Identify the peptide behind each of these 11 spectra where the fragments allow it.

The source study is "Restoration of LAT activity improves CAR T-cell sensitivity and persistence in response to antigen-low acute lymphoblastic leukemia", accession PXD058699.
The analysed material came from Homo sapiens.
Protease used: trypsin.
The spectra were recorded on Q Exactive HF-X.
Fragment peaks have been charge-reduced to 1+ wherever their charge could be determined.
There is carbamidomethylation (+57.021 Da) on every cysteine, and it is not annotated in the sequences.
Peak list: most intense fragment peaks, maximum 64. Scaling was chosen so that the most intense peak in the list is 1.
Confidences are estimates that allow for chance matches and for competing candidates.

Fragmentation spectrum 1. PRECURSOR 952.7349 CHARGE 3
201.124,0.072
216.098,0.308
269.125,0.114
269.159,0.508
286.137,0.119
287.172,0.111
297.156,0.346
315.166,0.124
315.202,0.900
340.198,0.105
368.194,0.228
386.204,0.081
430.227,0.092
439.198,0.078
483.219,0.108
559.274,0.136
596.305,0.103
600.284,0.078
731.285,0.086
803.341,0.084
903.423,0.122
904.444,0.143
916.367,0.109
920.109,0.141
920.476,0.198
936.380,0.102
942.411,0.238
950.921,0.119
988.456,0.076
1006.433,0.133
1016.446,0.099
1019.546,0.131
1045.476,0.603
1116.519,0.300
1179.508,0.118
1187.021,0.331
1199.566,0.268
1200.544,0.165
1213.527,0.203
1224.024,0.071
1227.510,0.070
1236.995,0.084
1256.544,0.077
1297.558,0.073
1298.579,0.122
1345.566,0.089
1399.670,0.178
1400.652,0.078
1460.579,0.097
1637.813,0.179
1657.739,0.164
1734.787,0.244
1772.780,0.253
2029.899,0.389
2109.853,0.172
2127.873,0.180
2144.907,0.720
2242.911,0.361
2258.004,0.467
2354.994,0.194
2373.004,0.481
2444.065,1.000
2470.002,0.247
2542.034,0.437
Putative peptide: GGTVADLDEQDEETVT(+79.97)AGGKEDEDPAK
Estimated confidence: 0.95
Alternatives: none close
Monoisotopic mass: 2855.1870 Da
Observed mass: 2855.183 Da
Annotation: 201.12 y2-NH3 | 216.10 b3 | 286.14 internal-VAD | 287.17 a4 | 297.16 b4-H2O | 315.17 b4 | 315.20 y3 | 368.19 b5-H2O | 386.20 b5 | 430.23 y4 | 483.22 b6-H2O | 559.27 y5 | 596.31 b7-H2O | 600.28 y12-H3PO4 2+ | 803.34 y7 | 950.92 y18-H3PO4 2+ | 988.46 y9 | 1045.48 y10 | 1116.52 y11 | 1187.02 y22-H3PO4 2+ | 1199.57 y12-H3PO4 | 1227.51 y22-NH3 2+ | 1399.67 y14-H3PO4 | 1460.58 b14 | 1657.74 y16-H3PO4 | 1772.78 y17-H3PO4 | 2029.90 y19-H3PO4 | 2109.85 y19-H2O | 2127.87 y19 | 2144.91 y20-H3PO4 | 2242.91 y20 | 2258.00 y21-H3PO4 | 2373.00 y22-H3PO4 | 2444.07 b24-H3PO4 | 2542.03 b24

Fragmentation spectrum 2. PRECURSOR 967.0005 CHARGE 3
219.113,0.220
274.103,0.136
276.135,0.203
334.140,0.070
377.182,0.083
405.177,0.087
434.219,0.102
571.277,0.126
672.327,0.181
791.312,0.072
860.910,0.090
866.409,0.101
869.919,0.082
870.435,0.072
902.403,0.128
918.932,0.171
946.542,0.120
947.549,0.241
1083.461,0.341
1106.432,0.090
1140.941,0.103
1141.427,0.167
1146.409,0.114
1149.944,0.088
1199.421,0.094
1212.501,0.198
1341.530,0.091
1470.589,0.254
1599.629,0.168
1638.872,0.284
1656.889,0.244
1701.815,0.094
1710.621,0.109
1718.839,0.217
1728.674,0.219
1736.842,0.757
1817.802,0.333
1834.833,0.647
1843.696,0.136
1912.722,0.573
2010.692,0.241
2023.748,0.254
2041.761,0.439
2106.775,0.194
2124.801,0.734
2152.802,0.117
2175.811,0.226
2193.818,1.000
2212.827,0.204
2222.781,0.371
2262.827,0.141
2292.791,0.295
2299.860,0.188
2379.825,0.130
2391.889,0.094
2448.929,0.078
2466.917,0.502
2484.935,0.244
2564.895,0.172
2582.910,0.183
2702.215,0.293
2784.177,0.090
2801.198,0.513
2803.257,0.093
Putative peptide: AFGES(+79.97)STES(+79.97)DEEEEEGCGHTHCVR
Estimated confidence: 0.45
Alternatives: AFGESS(+79.97)TES(+79.97)DEEEEEGCGHTHCVR - 0.30; AFGESST(+79.97)ES(+79.97)DEEEEEGCGHTHCVR - 0.10; anything else - 0.15
Localization is not certain.
Observed mass: 2897.980 Da
Annotation, taking the likeliest candidate: 219.11 b2 | 276.14 b3 | 334.14 internal-FGE | 377.18 a4 | 405.18 b4 | 434.22 y3 | 571.28 y4 | 672.33 y5 | 866.41 y7 | 1083.46 y9 | 1212.50 y10 | 1470.59 y12 | 1599.63 y13 | 1728.67 y14 | 1843.70 y15 | 1912.72 y16-H3PO4 | 2010.69 y16 | 2041.76 y17-H3PO4 | 2222.78 y18-H2O | 2582.91 y22-H3PO4

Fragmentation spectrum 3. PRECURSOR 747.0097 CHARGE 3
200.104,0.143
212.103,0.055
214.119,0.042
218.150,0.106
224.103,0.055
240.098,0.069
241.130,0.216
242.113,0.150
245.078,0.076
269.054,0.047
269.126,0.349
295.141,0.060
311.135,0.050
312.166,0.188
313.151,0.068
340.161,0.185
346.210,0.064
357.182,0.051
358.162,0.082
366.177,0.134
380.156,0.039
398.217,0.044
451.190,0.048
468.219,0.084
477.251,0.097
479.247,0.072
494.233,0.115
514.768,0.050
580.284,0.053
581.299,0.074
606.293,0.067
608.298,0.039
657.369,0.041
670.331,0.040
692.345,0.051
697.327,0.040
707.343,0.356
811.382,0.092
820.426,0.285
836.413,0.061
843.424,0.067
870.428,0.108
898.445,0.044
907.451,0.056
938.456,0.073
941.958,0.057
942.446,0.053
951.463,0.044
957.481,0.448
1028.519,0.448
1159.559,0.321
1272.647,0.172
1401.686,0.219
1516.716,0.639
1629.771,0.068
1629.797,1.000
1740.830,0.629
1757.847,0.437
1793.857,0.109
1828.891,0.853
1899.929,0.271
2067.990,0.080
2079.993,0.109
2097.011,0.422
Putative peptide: TS(+79.97)AAAQLDELMAHLTEMQAK
Estimated confidence: 0.85
Alternatives: T(+79.97)SAAAQLDELMAHLTEMQAK - 0.15
Localization is not certain.
Monoisotopic mass: 2238.0062 Da
Observed mass: 2238.007 Da
Annotation, taking the likeliest candidate: 200.10 internal-AQ | 214.12 internal-AAA | 218.15 y2 | 242.11 b3-H3PO4 | 245.08 internal-DE | 269.05 b2 | 295.14 y5-NH3 2+ | 313.15 b4-H3PO4 | 346.21 y3 | 358.16 internal-LDE | 477.25 y4 | 479.25 y8 2+ | 514.77 y9 2+ | 580.28 y10 2+ | 606.29 y5 | 692.35 y12-H2O 2+ | 707.34 y6 | 820.43 y7 | 870.43 y15-H2O 2+ | 941.96 y17-NH3 2+ | 957.48 y8 | 1028.52 y9 | 1159.56 y10 | 1272.65 y11 | 1401.69 y12 | 1516.72 y13 | 1629.80 y14 | 1740.83 y15-NH3 | 1757.85 y15 | 1828.89 y16 | 1899.93 y17

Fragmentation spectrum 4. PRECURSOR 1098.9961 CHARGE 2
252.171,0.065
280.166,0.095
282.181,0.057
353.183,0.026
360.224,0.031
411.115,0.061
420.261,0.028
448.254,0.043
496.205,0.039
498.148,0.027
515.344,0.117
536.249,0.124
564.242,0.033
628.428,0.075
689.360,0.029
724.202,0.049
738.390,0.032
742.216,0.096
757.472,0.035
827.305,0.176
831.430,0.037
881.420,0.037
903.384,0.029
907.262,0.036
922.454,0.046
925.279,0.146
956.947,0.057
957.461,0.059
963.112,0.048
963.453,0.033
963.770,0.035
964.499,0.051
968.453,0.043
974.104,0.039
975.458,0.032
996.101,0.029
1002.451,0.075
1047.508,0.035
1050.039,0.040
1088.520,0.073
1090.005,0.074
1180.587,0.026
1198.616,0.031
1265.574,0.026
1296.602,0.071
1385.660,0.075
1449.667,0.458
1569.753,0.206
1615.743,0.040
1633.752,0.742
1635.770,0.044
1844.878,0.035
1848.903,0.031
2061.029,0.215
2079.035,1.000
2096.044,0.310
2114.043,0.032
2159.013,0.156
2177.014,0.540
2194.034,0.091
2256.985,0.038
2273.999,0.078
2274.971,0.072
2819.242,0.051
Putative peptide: VSS(+79.97)PLPSPSAM(+15.99)TDAANSQAAAK
Estimated confidence: 0.85
Alternatives: VS(+79.97)SPLPSPSAM(+15.99)TDAANSQAAAK - 0.05
Localization is not certain.
Monoisotopic mass: 2195.9770 Da
Observed mass: 2195.978 Da
Annotation, taking the likeliest candidate: 353.18 b4-H3PO4 | 360.22 y4 | 536.25 a5 | 564.24 b5 | 689.36 y7 | 831.43 y9 | 922.45 y19 2+ | 956.95 y20-H3PO4 2+ | 1047.51 y11 | 1090.01 p-H2O 2+ | 1265.57 y13 | 1385.66 y15-CH4SO | 1449.67 y15 | 1569.75 y17-CH4SO | 1615.74 y17-H2O | 1633.75 y17

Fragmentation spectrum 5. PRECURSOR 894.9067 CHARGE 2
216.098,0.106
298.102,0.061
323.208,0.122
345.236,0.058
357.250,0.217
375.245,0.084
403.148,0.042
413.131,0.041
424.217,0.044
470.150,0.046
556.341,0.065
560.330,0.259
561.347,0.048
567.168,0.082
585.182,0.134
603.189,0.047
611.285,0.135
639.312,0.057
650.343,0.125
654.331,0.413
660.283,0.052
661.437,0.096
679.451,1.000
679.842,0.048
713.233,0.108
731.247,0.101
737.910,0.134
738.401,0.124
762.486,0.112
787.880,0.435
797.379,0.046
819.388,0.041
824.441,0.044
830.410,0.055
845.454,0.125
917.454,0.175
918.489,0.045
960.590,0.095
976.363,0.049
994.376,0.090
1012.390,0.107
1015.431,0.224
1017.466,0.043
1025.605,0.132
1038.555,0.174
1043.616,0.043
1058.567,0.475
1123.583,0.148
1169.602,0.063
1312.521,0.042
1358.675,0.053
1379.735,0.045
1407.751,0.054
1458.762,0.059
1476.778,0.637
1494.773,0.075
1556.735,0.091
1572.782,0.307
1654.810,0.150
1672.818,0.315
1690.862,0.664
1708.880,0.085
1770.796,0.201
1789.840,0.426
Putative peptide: EGEDGDQPTT(+79.97)PPKPLK
Estimated confidence: 0.85
Alternatives: anything else - 0.15
Monoisotopic mass: 1787.7979 Da
Observed mass: 1787.799 Da
Annotation: 298.10 b3-H2O | 323.21 internal-PPK | 357.25 y3 | 413.13 b4-H2O | 470.15 b5-H2O | 585.18 b6-H2O | 603.19 b6 | 679.45 y6 | 679.84 y12 2+ | 713.23 b7-H2O | 731.25 b7 | 762.49 y7-H3PO4 | 960.59 y9-H3PO4 | 1012.39 b10-H3PO4 | 1058.57 y9 | 1169.60 y10-NH3 | 1358.68 y12

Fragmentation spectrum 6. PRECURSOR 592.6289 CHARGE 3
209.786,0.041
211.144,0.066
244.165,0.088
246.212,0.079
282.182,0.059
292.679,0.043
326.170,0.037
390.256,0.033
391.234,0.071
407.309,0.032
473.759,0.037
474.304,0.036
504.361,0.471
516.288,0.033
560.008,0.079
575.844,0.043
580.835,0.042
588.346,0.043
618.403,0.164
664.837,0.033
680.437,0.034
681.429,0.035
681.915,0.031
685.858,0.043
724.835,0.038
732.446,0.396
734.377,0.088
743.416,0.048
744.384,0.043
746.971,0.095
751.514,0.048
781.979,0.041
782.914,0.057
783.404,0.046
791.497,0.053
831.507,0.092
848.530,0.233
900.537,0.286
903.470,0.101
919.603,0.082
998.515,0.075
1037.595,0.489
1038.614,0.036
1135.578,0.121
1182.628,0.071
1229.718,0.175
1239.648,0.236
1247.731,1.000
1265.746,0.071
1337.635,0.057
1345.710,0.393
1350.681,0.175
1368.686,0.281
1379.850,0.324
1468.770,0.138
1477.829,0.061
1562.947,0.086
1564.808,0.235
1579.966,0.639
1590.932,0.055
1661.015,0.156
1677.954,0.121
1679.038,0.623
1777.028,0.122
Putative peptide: IPVEGPLS(+79.97)PSRGDFPK
Estimated confidence: 0.99
Alternatives: none close
Monoisotopic mass: 1774.8655 Da
Observed mass: 1774.865 Da
Annotation: 211.14 b2 | 244.17 y2 | 391.23 y3 | 724.84 y13-H2O 2+ | 734.38 y14-H3PO4 2+ | 782.91 y15-H3PO4 2+ | 903.47 y8 | 1182.63 y11-H3PO4 | 1239.65 y12-H3PO4 | 1337.64 y12 | 1368.69 y13-H3PO4 | 1564.81 y15-H3PO4

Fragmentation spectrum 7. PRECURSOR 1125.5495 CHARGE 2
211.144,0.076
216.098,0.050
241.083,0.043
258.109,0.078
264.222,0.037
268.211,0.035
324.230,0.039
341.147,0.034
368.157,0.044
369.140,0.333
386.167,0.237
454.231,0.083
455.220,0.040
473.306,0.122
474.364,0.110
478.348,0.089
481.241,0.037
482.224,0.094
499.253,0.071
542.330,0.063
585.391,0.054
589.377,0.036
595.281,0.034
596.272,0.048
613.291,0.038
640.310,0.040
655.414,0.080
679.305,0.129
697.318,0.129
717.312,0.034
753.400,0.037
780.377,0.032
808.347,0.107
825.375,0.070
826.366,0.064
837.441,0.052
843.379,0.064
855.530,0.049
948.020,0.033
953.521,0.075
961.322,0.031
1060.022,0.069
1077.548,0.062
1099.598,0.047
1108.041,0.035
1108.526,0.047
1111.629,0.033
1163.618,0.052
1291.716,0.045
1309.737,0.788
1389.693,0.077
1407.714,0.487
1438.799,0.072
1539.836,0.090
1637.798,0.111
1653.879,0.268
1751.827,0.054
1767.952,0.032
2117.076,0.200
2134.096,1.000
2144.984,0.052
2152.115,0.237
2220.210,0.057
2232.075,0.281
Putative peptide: QEQINTEPLEDTVLS(+79.97)PTKK
Estimated confidence: 0.98
Alternatives: none close
Monoisotopic mass: 2249.0828 Da
Observed mass: 2249.084 Da
Annotation: 211.14 internal-PL | 216.10 internal-NT | 241.08 b2-NH3 | 258.11 b2 | 368.16 b3-H2O | 369.14 b3-NH3 | 386.17 b3 | 473.31 y4 | 481.24 b4-H2O | 482.22 b4-NH3 | 499.25 b4 | 542.33 y5-H3PO4 | 595.28 b5-H2O | 596.27 b5-NH3 | 613.29 b5 | 640.31 y5 | 655.41 y6-H3PO4 | 697.32 b6-NH3 | 753.40 y6 | 825.38 b7-H2O | 826.37 b7-NH3 | 843.38 b7 | 855.53 y8-H3PO4 | 948.02 y17-H3PO4 2+ | 953.52 y8 | 1099.60 y10-H3PO4 | 1309.74 y12-H3PO4 | 1389.69 y12-H2O | 1407.71 y12 | 1438.80 y13-H3PO4 | 1539.84 y14-H3PO4 | 1637.80 y14 | 1653.88 y15-H3PO4 | 1751.83 y15

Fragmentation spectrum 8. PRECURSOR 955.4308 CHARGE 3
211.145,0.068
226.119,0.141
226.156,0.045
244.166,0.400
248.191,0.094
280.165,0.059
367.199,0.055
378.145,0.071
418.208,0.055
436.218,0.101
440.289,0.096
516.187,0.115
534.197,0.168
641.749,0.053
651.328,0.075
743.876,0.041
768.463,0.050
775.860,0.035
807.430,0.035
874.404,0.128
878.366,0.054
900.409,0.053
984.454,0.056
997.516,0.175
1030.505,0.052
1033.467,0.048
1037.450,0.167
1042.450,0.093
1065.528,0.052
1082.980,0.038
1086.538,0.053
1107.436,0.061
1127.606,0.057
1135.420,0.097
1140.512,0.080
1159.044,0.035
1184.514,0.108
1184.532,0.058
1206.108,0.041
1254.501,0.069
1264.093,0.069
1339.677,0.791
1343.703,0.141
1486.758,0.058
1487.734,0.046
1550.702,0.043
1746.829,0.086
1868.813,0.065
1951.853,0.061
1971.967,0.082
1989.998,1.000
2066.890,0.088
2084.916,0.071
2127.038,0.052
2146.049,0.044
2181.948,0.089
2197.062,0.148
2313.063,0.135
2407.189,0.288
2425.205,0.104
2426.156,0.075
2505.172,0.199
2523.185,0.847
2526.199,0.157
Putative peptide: GSVPLS(+79.97)SS(+79.97)PPATHFPDETEITNPVPK
Estimated confidence: 0.45
Alternatives: GSVPLSS(+79.97)S(+79.97)PPATHFPDETEITNPVPK - 0.15; GSVPLS(+79.97)S(+79.97)SPPATHFPDETEITNPVPK - 0.10; GS(+79.97)VPLSSS(+79.97)PPATHFPDETEITNPVPK - 0.05; anything else - 0.25
Localization is not certain.
Observed mass: 2863.271 Da
Annotation, taking the likeliest candidate: 211.15 internal-PL | 226.12 b3-H2O | 226.16 y2-H2O | 244.17 y2 | 367.20 internal-PPAT | 378.15 internal-PLS(+79.97) | 440.29 y4 | 651.33 internal-PPATHF | 743.88 y13 2+ | 768.46 y7 | 1127.61 y10 | 1339.68 y12 | 1486.76 y13 | 1990.00 y18 | 2146.05 y20-H3PO4 | 2313.06 y21-H3PO4

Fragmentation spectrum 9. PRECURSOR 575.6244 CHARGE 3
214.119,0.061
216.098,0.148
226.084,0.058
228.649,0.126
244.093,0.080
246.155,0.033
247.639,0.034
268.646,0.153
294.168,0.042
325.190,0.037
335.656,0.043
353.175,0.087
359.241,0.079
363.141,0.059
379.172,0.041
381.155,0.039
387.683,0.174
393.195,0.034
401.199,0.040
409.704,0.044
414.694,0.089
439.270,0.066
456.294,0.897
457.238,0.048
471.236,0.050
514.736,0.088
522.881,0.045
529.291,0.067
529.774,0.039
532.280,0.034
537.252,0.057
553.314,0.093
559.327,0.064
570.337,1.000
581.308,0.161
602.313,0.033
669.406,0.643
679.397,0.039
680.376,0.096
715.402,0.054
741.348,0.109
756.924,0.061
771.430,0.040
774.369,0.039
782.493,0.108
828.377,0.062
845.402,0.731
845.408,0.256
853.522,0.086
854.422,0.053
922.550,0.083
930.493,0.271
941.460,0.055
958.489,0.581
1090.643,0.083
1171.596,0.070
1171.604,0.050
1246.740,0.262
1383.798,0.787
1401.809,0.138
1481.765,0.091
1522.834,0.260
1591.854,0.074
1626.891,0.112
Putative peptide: NEHRPAS(+79.97)ALVNPLAR
Estimated confidence: 0.99
Alternatives: none close
Monoisotopic mass: 1723.8519 Da
Observed mass: 1723.851 Da
Annotation: 214.12 internal-VN | 216.10 a2 | 226.08 b2-H2O | 228.65 y4 2+ | 244.09 b2 | 246.16 y2 | 294.17 internal-HR | 325.19 internal-NPL | 353.18 b6 2+ | 359.24 y3 | 363.14 b3-H2O | 381.16 b3 | 387.68 b7-H3PO4 2+ | 439.27 y4-NH3 | 456.29 y4 | 529.29 b10-H3PO4 2+ | 537.25 b4 | 553.31 y5-NH3 | 570.34 y5 | 669.41 y6 | 756.92 y14-H3PO4 2+ | 774.37 b7-H3PO4 | 782.49 y7 | 845.40 b8-H3PO4 | 853.52 y8 | 922.55 y9-H3PO4 | 958.49 b9-H3PO4 | 1090.64 y11-H3PO4 | 1171.60 b11-H3PO4 | 1246.74 y12-H3PO4 | 1383.80 y13-H3PO4 | 1481.77 y13

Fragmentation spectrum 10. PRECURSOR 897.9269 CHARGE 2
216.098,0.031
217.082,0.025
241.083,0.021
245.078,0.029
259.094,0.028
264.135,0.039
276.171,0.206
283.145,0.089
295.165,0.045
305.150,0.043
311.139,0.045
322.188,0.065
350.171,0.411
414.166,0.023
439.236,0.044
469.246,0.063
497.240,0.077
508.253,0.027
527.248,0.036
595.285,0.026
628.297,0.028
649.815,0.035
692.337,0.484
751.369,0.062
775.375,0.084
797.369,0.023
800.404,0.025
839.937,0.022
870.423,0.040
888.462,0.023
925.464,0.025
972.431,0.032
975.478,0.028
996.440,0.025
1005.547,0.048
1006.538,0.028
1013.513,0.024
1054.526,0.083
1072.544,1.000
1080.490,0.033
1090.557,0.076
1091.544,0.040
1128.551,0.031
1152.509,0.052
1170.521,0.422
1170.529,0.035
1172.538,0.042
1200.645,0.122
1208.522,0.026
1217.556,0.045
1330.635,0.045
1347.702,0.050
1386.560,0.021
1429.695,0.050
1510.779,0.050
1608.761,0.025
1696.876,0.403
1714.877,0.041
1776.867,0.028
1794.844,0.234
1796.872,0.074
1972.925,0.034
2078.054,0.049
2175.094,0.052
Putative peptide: SVYFKPSLT(+79.97)PSGEFR
Estimated confidence: 0.98
Alternatives: none close
Monoisotopic mass: 1793.8390 Da
Observed mass: 1793.839 Da
Annotation: 276.17 internal-FK | 283.15 internal-YF-CO | 311.14 internal-YF | 322.19 y2 | 350.17 b3 | 439.24 internal-YFK | 469.25 a4 | 497.24 b4 | 508.25 y4 | 595.29 y5 | 649.82 y11 2+ | 692.34 y6 | 775.38 y7-H3PO4 | 888.46 y8-H3PO4 | 1005.55 b9-H3PO4 | 1072.54 y10-H3PO4 | 1152.51 y10-H2O | 1170.52 y10 | 1200.65 y11-H3PO4 | 1347.70 y12-H3PO4 | 1510.78 y13-H3PO4 | 1608.76 y13 | 1794.84 p

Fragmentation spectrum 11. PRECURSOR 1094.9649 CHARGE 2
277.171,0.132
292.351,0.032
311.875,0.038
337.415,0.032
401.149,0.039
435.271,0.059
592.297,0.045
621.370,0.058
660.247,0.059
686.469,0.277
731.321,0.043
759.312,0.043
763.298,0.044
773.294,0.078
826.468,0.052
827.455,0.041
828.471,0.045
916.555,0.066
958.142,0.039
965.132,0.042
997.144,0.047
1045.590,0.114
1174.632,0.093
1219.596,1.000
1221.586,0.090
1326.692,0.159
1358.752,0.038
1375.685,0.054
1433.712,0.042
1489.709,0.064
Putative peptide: (+42.01)-AMSS(+79.97)GGSGGGVPEQEDSVLFR
Estimated confidence: 0.40
Alternatives: (+42.01)-AMS(+79.97)SGGSGGGVPEQEDSVLFR - 0.25; (+42.01)-AMSSGGS(+79.97)GGGVPEQEDSVLFR - 0.20
Localization is not certain.
Observed mass: 2187.915 Da
Annotation, taking the likeliest candidate: 401.15 b4-H3PO4 | 435.27 y3 | 621.37 y5 | 773.29 b10-H3PO4 | 1219.60 y10 | 1375.69 y12 | 1489.71 y14